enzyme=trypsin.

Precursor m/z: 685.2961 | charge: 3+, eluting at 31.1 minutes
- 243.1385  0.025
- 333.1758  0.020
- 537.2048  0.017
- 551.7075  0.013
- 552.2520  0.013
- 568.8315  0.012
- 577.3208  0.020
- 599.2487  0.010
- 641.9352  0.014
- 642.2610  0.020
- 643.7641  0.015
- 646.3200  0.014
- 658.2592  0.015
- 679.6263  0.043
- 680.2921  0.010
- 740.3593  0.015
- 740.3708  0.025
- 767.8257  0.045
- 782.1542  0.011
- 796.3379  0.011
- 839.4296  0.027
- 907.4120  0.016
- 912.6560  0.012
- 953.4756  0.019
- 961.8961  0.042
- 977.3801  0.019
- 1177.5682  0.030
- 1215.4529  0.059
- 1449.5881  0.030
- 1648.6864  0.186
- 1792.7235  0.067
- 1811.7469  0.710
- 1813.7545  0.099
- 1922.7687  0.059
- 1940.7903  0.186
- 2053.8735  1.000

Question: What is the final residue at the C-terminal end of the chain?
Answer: Lysine, symbol K.

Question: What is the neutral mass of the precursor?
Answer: 2052.866 Da = 3 × (m/z − 1.00728).

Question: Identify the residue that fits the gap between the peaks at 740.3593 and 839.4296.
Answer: A residue mass of 99.0684, that of valine (V), matches the observed gap of 99.0703.

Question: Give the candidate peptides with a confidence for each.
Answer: LEYNY(+79.97)NSHNVYIMADK
Certainty: 95%
Competing matches: LEY(+79.97)NYNSHNVYIMADK (confidence 5%)
The peaks do not settle the modification site.

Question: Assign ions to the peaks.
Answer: precursor = 2053.8735 | y14 = 1811.7469 | y13 = 1648.6864 | y15 = 1940.7903 | b14 = 1792.7235 | b9 = 1215.4529 | y15-H2O = 1922.7687 | y12++ = 767.8257 | precursor-NH3+++ = 679.6263 | y15-H2O++ = 961.8961 | y10 = 1177.5682 | y7 = 839.4296 | b2 = 243.1385 | y3 = 333.1758 | y8 = 953.4756 | y6 = 740.3593 | y11++ = 646.3200

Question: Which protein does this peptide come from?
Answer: Green fluorescent protein (GFP, P42212, Aequorea victoria), residues 141 to 156.

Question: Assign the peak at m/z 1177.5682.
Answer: That peak, m/z 1177.5682, is y10: the last 10 residues (SHNVYIMADK), charge 1+.

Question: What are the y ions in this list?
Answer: y3, y6, y7, y8, y10, y11, y12, y13, y14 and y15.

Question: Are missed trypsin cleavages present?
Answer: Count: 0.